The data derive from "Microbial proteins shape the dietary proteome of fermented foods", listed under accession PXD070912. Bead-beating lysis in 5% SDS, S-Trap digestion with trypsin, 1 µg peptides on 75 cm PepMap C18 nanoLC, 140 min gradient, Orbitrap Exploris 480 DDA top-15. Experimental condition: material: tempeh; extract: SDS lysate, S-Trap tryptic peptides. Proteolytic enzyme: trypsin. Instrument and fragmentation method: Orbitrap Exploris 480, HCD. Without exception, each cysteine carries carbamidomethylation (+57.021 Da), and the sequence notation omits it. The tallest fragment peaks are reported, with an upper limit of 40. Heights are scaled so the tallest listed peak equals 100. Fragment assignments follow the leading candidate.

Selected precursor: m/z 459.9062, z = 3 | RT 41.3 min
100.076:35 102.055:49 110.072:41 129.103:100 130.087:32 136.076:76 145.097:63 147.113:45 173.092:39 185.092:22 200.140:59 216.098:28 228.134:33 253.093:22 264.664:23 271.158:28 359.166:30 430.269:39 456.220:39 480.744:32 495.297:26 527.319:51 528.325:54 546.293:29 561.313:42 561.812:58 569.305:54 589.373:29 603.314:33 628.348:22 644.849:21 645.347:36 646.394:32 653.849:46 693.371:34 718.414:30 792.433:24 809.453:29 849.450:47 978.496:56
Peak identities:
m/z 102.055: Imm-E
m/z 129.103: y1-H2O
m/z 130.087: y1-NH3
m/z 145.097: a2
m/z 147.113: y1
m/z 173.092: b2
m/z 480.744: y8-H2O++
m/z 546.293: y9++
m/z 589.373: y5
m/z 603.314: y10++
m/z 653.849: y11++
m/z 718.414: y6
m/z 849.450: y7
m/z 978.496: y8
Interpretation: ATNLEMESNLKK (confidence 99%)
Calculated monoisotopic mass: 1376.6970 Da; Matched intensity: 40%; Bond coverage: 8 of 11; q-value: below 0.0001
Probable co-eluting peptide: SRDPIYSNKLGK (3+), giving b3 359.166, b4 456.220, b5 569.305, y6 646.394, y7 809.453